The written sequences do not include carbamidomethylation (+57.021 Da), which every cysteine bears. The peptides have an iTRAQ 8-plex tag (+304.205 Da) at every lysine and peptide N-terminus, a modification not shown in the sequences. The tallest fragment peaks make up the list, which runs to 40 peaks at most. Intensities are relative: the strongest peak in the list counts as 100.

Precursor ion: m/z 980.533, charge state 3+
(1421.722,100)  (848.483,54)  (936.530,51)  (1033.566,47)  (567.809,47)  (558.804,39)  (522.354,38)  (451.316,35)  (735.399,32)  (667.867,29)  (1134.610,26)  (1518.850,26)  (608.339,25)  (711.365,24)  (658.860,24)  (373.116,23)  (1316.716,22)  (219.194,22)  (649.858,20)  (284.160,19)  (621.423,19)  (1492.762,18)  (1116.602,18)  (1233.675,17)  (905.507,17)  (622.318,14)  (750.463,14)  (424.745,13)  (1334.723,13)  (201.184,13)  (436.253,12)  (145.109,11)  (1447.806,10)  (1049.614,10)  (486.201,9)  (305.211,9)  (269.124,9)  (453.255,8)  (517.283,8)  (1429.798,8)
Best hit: MGELLGQTVTLAPDCIGEEVAK
Probability: 99%
Not ruled out: none
Molecular formula: C113[13C]14H215N31[15N]2O41S2
Share of listed intensity explained: 70%
Bond coverage: 17 of 21
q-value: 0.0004
Organism: Phaeodactylum tricornutum
Order not shown by the fragments: G2-E3, P13-C15, G17-E18
Interpreted peaks: 305.211 = tag ion, 373.116 = int. PDC, 436.253 = b1, 451.316 = y1, 486.201 = int. PDCI, 522.354 = y2, 621.423 = y3, 622.318 = b3, 711.365 = y10++, 735.399 = b4, 750.463 = y4, 848.483 = b5, 905.507 = b6, 936.530 = y6, 1033.566 = b7, 1049.614 = y7, 1116.602 = b8-H2O, 1134.610 = b8, 1233.675 = b9, 1316.716 = b10-H2O, 1334.723 = b10, 1421.722 = y10, 1429.798 = b11-H2O, 1447.806 = b11, 1492.762 = y11, 1518.850 = b12

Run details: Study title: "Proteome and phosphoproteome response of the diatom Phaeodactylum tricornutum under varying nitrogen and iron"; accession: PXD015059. The sample analysed here came from Phaeodactylum tricornutum. Experimental condition: material: cells. Cleaved with trypsin. Data were collected on LTQ Orbitrap Velos.